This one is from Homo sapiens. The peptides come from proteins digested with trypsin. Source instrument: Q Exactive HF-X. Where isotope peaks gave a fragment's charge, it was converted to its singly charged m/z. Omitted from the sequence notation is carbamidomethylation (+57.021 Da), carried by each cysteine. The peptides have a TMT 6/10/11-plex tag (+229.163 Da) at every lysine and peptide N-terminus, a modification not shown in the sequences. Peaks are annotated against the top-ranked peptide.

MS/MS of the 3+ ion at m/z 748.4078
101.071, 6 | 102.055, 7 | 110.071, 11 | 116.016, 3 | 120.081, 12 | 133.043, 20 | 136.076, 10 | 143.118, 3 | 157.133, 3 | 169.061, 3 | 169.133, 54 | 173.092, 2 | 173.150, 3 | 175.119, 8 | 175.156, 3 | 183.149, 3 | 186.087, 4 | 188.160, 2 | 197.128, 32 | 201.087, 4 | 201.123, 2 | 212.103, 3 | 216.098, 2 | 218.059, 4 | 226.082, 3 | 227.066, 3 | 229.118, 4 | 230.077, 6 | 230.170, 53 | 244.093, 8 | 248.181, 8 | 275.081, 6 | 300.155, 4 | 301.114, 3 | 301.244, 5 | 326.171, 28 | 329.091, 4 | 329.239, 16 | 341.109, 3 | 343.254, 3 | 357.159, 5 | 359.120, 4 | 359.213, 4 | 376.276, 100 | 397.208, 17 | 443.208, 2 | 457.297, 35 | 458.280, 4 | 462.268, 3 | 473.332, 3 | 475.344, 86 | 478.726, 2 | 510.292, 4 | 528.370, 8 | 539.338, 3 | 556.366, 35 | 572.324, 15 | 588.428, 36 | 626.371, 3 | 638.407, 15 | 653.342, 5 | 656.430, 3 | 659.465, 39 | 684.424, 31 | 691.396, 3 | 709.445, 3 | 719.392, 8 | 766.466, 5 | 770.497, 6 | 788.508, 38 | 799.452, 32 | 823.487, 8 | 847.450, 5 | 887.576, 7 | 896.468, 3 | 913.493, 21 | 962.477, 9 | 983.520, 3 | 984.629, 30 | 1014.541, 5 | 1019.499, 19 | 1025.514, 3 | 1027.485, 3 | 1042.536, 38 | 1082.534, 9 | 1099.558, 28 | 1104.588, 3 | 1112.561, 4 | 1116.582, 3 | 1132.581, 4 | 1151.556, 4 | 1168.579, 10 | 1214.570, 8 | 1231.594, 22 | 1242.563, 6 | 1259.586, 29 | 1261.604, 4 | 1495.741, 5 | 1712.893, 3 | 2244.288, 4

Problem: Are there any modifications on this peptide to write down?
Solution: None.

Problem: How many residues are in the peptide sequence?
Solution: The peptide is 16 residues long.

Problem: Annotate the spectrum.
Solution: 376.276 y1 +K, 475.344 y2 +V, 588.428 y3 +L, 659.465 y4 +A, 788.508 y5 +E, 887.576 y6 +V, 984.629 y7 +P, 329.239 b1 +V, 457.297 b2 +Q, 556.366 b3 +V, 684.424 b4 +Q, 799.452 b5 +D, 913.493 b6 +N, 1042.536 b7 +E, 1099.558 b8 +G, 1259.586 b9 +C, 770.497 y5-H2O, 539.338 b3-NH3, 896.468 b6-NH3, 1025.514 b7-NH3, 1082.534 b8-NH3, 1242.563 b9-NH3, 301.244 a1, 528.370 a3, 656.430 a4, 1014.541 a7, 1231.594 a9, 169.133 internal PV-CO, 173.092 internal EA-CO, 197.128 internal PV, 201.087 internal EA, 201.123 internal VE-CO, 216.098 internal QD-CO, 218.059 internal GC, 229.118 internal VE, 230.077 internal DN, 244.093 internal QD, 300.155 internal VEA, 301.114 internal NEG, 326.171 internal PVE, 341.109 internal DNE-H2O, 357.159 internal CPV, 359.120 internal DNE, 397.208 internal PVEA, 510.292 internal PVEAL, 101.071 immonium Q, 102.055 immonium E, 133.043 immonium C(cam), 230.170 tag ion

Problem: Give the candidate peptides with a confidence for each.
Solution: {"VQVQDNEGCPVEALVK": "99%"}

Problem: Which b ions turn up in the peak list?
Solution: b1, b2, b3, b4, b5, b6, b7, b8 and b9.

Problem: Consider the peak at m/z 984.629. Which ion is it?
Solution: The signal at m/z 984.629 is annotated y7: the last 7 residues (PVEALVK), charge 1+.

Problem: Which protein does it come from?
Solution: Filamin-A (FLNA, P21333), residues 709 to 724.